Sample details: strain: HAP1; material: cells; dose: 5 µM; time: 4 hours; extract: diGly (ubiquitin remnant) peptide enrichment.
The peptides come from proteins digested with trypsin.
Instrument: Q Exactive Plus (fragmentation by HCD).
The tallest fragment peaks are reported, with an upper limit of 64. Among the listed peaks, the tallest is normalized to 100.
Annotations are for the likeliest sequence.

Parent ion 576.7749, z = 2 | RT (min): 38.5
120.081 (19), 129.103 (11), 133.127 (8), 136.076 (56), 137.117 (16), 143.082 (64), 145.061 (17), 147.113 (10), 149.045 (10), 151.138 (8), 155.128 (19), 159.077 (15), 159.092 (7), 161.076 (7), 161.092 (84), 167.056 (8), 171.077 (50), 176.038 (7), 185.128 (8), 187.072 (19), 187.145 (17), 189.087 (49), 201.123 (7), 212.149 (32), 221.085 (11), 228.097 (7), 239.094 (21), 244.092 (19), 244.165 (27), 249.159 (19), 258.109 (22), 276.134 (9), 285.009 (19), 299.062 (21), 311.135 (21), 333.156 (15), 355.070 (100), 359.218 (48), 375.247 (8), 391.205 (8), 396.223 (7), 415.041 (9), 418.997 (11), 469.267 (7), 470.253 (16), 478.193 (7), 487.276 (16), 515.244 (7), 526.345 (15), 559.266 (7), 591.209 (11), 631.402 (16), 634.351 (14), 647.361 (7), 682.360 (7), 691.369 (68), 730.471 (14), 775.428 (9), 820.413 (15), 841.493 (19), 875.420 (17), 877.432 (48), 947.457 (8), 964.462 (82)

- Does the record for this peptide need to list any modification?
  Yes. To report: a heavy SILAC label on K11.

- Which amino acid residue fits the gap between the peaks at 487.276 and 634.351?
  Observed difference: 147.075. Matching residue: phenylalanine (F). Residue mass: 147.068.

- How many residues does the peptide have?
  A total of 11 residues.

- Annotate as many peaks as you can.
  a2: 161.092
y9: 964.462
y6: 691.369
b2-18: 171.077
b2: 189.087
y3: 359.218
y8: 877.432
y2: 212.149
b3-18: 258.109
y1: 155.128
internal GE: 187.072
immonium F: 120.081
internal GEG: 244.092
internal SG: 145.061
y1-18: 137.117
y4-17: 470.253
y4: 487.276
y7: 820.413
internal GFQ: 333.156
internal GE-28: 159.077
y5: 634.351
internal FQ: 276.134
y4-18: 469.267

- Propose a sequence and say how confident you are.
  STSGEGFQFGK[Label:13C(6)15N(2)] (0.99)

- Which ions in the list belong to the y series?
  y1, y2, y3, y4, y5, y6, y7, y8 and y9.

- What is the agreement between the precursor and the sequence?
  +1.2 ppm, based on a calculated m/z of 576.7742.

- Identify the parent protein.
  RANBP2-like and GRIP domain-containing protein 1 (RGPD1, P0DJD0), residues 962 to 972 (shared; other genes: 6).